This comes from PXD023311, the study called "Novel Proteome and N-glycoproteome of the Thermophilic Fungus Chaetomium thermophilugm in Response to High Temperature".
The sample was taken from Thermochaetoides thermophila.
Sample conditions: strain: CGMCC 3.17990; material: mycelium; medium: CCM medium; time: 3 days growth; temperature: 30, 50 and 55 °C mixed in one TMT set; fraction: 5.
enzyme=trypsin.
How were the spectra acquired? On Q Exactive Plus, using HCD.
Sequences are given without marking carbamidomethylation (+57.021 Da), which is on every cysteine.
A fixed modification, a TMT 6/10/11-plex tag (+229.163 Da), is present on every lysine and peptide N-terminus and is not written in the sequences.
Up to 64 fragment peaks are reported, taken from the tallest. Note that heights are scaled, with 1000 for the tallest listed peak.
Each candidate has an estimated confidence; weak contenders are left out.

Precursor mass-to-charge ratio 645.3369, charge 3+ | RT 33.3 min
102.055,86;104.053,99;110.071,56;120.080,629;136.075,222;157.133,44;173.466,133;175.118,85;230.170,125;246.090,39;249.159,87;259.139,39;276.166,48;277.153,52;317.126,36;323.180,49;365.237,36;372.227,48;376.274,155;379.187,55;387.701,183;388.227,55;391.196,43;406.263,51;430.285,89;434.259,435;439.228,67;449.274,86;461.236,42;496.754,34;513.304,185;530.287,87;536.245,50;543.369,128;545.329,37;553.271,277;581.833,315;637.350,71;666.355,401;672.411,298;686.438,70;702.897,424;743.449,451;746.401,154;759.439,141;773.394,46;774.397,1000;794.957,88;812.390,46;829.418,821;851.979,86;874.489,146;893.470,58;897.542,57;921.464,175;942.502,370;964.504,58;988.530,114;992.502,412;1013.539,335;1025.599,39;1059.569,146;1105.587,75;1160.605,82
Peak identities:
ion	m/z
E immonium	102.055
F immonium	120.080
Y immonium	136.075
y1	175.118
intact tag	230.170
internal IY-CO	249.159
y2-NH3	259.139
y2	276.166
internal IY	277.153
internal YLN	391.196
a2	406.263
b2	434.259
y3	439.228
internal EFAI	461.236
b3-H2O	513.304
y4-NH3	536.245
y4	553.271
y5	666.355
a5	746.401
b5	774.397
y6-NH3	812.390
y6	829.418
a6	893.470
b6	921.464
y7	942.502
a7	964.504
b7	992.502
y8	1013.539
b8	1105.587
y9	1160.605
Proposed peptides:
1. GFPNEFAIYLNYTR - high, 99%
Molecular formula: C89[13C]4H133N20[15N]O24
Mass error: -2.5 ppm
Bonds covered: 10 of 13
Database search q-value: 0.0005
Protein match: non-specific serine/threonine protein kinase (CTHT_0007940, G0RZX2)
Position in protein: 254-267
Precursor neutral mass: 1932.989 Da